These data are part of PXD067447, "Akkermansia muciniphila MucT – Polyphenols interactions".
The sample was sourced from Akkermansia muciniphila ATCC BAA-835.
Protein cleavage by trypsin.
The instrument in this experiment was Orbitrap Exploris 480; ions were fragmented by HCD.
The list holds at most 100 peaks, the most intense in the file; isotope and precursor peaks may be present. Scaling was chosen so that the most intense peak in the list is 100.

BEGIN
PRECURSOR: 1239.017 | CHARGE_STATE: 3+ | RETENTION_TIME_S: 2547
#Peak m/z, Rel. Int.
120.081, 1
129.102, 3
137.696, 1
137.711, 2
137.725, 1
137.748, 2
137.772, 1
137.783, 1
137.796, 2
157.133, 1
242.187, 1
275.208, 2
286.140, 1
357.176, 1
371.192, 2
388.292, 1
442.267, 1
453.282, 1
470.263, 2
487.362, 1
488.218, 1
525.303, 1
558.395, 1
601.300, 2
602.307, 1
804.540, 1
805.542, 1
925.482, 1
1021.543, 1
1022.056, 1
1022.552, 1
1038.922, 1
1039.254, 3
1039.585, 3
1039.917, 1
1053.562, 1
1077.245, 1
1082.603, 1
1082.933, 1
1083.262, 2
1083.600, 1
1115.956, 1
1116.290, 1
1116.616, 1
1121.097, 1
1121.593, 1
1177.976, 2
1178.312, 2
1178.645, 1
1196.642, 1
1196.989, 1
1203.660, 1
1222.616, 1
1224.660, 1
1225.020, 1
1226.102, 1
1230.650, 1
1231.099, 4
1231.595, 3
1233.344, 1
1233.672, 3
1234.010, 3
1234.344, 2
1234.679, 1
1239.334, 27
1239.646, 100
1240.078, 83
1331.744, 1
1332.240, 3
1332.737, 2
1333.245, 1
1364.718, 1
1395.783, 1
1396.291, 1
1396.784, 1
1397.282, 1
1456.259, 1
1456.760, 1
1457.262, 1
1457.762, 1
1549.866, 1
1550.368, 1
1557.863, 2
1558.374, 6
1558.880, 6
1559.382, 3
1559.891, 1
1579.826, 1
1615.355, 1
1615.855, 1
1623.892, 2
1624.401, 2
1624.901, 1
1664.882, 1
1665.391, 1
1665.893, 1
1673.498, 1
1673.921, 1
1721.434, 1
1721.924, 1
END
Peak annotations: 129.102 is y1-H2O, 1233.672 is prec-NH3^3 13C, 1332.240 is y26^2 13C, 1234.010 is prec-NH3^3 13C2, 1332.737 is y26^2 13C2, 1234.344 is prec-NH3^3 13C3, 470.263 is b5, 275.208 is y2, 601.300 is b6, 371.192 is b4, 1557.863 is y30^2, 1396.784 is y27^2 13C2, 388.292 is y3, 1456.760 is b29^2 13C, 1457.262 is b29^2 13C2, 1396.291 is y27^2 13C, 1233.344 is prec-NH3^3, 804.540 is y7, 1331.744 is y26^2, 157.133 is a2, 286.140 is internal GEV, 558.395 is y5, 442.267 is a5, 453.282 is internal PNLK, 1333.245 is y26^2 13C3, 120.081 is Imm-F, 357.176 is internal TPTG, 1021.543 is b20^2, 1456.259 is b29^2, 1457.762 is b29^2 13C3, 1673.921 is y16, 805.542 is y7 13C, 1395.783 is y27^2, 1397.282 is y27^2 13C3, 487.362 is y4, 602.307 is b6 13C, 925.482 is b9, 1053.562 is b10
Peptide: AIGEVMPNLKGSLNGASFRVPTPTGSLTDFVAVLKK
Assignment confidence: high, 90%
Mods: none
Monoisotopic mass: 3714.0179 Da
Organism: Akkermansia muciniphila
Observed mass: 3714.029 Da
Residues whose order the peaks leave open: A1-E4, P7-L9, G11-V20, P21-D29, F30-V31